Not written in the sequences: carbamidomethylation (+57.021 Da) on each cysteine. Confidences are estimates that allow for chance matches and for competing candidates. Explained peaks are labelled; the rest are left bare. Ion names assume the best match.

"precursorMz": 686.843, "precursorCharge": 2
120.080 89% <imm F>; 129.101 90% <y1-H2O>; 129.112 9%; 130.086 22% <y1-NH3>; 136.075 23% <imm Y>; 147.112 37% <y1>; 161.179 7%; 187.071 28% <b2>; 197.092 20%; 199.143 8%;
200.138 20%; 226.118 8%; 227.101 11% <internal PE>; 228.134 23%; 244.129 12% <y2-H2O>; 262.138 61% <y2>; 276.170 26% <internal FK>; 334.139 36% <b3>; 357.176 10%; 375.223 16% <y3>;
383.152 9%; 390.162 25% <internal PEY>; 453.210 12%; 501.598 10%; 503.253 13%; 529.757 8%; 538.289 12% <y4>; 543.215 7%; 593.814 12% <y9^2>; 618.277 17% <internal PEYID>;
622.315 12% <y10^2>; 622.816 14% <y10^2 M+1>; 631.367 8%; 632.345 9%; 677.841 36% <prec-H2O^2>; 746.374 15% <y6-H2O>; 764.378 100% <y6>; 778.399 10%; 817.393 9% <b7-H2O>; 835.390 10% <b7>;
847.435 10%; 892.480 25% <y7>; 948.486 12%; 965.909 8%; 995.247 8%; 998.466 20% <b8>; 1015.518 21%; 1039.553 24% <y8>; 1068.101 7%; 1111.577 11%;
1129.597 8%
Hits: {"EGFFKPEYIDK": "confident"}
PTMs: none
Matched intensity: 74%
Bond coverage: 9 of 10
Source protein: Valine--tRNA ligase (glp-4, Q9U1Q4)
Protein's organism: Caenorhabditis elegans
Neutral mass: 1371.671 Da
Residues the ladder does not order: P6-E7

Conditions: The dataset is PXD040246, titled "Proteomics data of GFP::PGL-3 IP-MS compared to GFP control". Sample from Caenorhabditis elegans. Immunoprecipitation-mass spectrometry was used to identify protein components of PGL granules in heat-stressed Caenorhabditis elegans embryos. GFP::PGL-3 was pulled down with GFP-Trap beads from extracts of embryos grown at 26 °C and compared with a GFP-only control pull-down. Experimental condition: material: embryos; treatment: heat stress (26 °C); extract: GFP-Trap immunoprecipitation. Enzymatic digestion was performed using trypsin. The measurements used Orbitrap Exploris 480 as the mass spectrometer and HCD for fragmentation.